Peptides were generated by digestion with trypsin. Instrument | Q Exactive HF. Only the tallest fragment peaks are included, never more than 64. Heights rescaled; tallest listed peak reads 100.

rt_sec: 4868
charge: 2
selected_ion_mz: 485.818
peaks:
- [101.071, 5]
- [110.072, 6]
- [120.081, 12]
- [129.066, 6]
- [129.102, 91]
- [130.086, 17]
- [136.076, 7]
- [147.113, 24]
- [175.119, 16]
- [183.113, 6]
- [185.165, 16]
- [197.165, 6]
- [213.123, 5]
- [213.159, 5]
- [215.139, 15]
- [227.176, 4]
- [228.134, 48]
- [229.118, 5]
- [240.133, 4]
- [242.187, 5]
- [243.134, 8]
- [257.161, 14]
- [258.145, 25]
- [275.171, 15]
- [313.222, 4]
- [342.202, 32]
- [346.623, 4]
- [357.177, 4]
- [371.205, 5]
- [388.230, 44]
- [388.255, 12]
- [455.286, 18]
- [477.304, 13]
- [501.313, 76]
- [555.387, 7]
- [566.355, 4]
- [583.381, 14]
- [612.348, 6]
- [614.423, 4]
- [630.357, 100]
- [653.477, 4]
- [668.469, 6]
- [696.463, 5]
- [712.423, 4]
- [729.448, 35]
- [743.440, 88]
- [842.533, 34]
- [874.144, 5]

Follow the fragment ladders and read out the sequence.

The precursor at m/z 485.818, charge 2+, has a neutral mass of 969.621 Da.

y-ion series, C-terminus onward, starting at 19.018 (water plus a proton):
y1 147.113: +128.095 = K
y2 275.171: +128.058 = Q
y3 388.255: +113.084 = L/I
y5 614.423: +226.168 = a gap consistent with L/I + L/I
y6 729.448: +115.025 = D
y7 842.533: +113.085 = L/I
Mass difference, last y ion to MH+: 128.10 = K

Beginning at a proton (1.007), read the b ions from the N-terminus:
b2 242.187: +241.180 = a mass that would fit K + L/I
b ion 583.381: +341.194 = a stretch of undetermined residues
b ion 696.463: +113.082 = L/I
Delta (MH+ - H2O - last b): 256.16 = a mass that would fit K + Q

From these steps alone: KLD<226.168>LQK. I and L are not distinguished.

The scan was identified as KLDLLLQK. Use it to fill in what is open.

226.168 = LL (calculated 226.168)
Total: 969.622 Da calculated, 969.621 Da from the precursor.

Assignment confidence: 85%
Competing matches: IKDLILQK (prob. 10%)
Peak identities (best match): 101.071: Q immonium; 129.102: y1-H2O; 130.086: y1-NH3; 147.113: y1; 242.187: b2; 257.161: y2-H2O; 258.145: y2-NH3; 275.171: y2; 342.202: int LDL; 388.255: y3; 455.286: int LDLL; 477.304: parent-NH3++; 555.387: a5; 566.355: b5-NH3; 583.381: b5; 614.423: y5; 668.469: a6; 696.463: b6; 712.423: y6-NH3; 729.448: y6; 842.533: y7